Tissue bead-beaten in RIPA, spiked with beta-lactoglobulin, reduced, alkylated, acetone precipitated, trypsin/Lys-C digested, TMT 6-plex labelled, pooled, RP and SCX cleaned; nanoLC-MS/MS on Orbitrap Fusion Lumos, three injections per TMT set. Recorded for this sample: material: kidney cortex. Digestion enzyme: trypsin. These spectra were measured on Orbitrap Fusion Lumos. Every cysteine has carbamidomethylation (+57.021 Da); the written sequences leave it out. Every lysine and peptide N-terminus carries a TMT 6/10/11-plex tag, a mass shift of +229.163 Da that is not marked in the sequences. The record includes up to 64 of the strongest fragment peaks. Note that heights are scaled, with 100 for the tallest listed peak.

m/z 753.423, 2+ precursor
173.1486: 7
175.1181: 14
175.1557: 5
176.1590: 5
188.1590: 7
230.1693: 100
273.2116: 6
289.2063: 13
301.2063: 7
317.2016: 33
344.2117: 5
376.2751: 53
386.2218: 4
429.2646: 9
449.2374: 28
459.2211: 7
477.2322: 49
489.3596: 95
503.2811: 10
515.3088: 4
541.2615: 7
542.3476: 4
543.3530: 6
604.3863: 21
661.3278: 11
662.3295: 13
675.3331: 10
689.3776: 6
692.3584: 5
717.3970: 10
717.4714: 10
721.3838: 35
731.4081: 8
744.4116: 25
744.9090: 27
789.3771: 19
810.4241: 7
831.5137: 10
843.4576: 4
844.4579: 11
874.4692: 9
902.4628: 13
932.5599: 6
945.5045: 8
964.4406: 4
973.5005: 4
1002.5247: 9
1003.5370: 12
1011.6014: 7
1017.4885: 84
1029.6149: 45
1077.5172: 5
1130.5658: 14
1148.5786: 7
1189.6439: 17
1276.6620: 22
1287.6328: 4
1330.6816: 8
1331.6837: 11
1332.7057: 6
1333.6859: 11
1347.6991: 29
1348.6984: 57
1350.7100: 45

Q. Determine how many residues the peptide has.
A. Residue count: 9.

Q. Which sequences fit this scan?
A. SCPTNLDIK
Posterior probability: 99%

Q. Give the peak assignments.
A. 376.2751 is y1, 489.3596 is y2, 604.3863 is y3, 717.4714 is y4, 831.5137 is y5, 932.5599 is y6, 1029.6149 is y7, 515.3088 is y7++, 1189.6439 is y8, 317.2016 is b1, 477.2322 is b2, 675.3331 is b4, 789.3771 is b5, 902.4628 is b6, 1017.4885 is b7, 1130.5658 is b8, 1011.6014 is y7-H2O, 459.2211 is b2-H2O, 289.2063 is a1, 449.2374 is a2, 874.4692 is a6, 744.4116 is precursor-H2O++, 744.9090 is precursor-NH3++, 541.2615 is int PTNLD, 230.1693 is cleaved tag

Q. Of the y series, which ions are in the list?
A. y1, y2, y3, y4, y5, y6, y7 and y8.